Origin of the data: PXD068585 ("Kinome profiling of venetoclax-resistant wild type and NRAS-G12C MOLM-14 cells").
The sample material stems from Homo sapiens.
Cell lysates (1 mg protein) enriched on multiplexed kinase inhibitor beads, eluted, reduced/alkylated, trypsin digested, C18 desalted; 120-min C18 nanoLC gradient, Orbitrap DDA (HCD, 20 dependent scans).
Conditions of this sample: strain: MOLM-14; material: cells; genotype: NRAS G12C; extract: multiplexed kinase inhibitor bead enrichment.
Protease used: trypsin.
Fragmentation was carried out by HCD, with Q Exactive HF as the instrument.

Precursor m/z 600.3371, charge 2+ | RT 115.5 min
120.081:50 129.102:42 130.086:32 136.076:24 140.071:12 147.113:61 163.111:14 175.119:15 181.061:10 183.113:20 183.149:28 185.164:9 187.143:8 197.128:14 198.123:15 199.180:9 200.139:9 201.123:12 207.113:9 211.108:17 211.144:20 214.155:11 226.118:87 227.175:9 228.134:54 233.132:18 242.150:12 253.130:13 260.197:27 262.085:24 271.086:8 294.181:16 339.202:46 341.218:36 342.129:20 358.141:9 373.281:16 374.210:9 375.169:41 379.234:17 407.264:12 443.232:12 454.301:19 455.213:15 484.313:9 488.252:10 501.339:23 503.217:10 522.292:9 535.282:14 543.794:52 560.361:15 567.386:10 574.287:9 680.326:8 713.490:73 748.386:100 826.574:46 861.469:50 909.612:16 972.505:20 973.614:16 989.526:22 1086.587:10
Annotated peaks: 147.113 = y1; 294.181 = y2; 407.264 = y3; 522.292 = y4; 748.386 = y6; 861.469 = y7; 989.526 = y8; 1086.587 = y9; 543.794 = y9²⁺; 211.144 = b2; 339.202 = b3; 129.102 = y1-H2O; 130.086 = y1-NH3; 972.505 = y8-NH3; 535.282 = y9-NH3²⁺; 183.149 = a2; 342.129 = int PED; 455.213 = int LPED; 680.326 = int PQLPED; 120.081 = imm. F
Possible peptides: {"IPQLPEDLFK": 0.99}
Calculated mass: 1198.6598 Da
Cleavages seen: 8 of 9
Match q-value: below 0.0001
Protein match: Exportin-4 (XPO4, Q9C0E2)
Position in protein: 995-1004
Taxon: Homo sapiens
Probably mixed in: LNM[Oxidation]ILVQILK (2+, m/z 600.87): 228.134 = b2; 260.197 = y2; 373.281 = y3; 375.169 = b3; 488.252 = b4; 501.339 = y4; 713.490 = y6; 826.574 = y7; 973.614 = y8